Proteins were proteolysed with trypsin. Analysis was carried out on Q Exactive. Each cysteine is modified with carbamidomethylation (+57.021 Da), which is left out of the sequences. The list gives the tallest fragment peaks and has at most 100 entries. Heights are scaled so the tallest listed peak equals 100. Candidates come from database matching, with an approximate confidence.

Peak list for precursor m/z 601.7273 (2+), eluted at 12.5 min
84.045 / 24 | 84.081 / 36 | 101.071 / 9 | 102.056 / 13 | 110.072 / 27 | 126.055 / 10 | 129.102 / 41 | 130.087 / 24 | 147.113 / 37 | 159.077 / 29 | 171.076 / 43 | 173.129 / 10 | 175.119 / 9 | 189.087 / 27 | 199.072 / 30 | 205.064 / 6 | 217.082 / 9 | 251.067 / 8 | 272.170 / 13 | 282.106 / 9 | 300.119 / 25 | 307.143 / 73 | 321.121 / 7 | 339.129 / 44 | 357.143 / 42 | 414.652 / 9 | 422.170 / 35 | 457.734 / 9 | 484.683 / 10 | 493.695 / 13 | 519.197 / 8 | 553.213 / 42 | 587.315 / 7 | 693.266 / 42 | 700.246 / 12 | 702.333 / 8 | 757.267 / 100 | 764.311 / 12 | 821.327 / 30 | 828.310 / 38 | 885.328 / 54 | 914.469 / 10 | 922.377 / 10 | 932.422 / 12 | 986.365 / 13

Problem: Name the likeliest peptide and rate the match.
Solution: ESTGAGM[Oxidation]MDCK
ID confidence: very likely, 90%
Lower-ranked matches: ESTGAGMM[Oxidation]DCK (long shot, 10%)
Positional isomers that this scan does not fully resolve.

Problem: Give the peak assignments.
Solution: {"84.045": "imm E-H2O", "84.081": "imm K-NH3", "102.056": "a1", "129.102": "y1-H2O", "130.087": "y1-NH3", "147.113": "y1", "159.077": "int TG", "189.087": "a2", "199.072": "b2-H2O", "205.064": "int GM[Oxidation]", "217.082": "b2", "300.119": "b3-H2O", "307.143": "y2", "357.143": "b4-H2O", "414.652": "y7 2+", "422.170": "y3", "484.683": "y9-H2O 2+", "493.695": "y9 2+", "553.213": "y4", "693.266": "y6-CH4SO", "700.246": "y5", "757.267": "y6", "764.311": "y7-CH4SO", "821.327": "y8-CH4SO", "828.310": "y7", "885.328": "y8", "922.377": "y9-CH4SO", "986.365": "y9"}

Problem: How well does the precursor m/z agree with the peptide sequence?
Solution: The theoretical m/z is 601.7279, which gives an error of -1.1 ppm.

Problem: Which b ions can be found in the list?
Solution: b2.

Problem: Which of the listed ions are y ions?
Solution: y1, y2, y3, y4, y5, y6, y7, y8 and y9.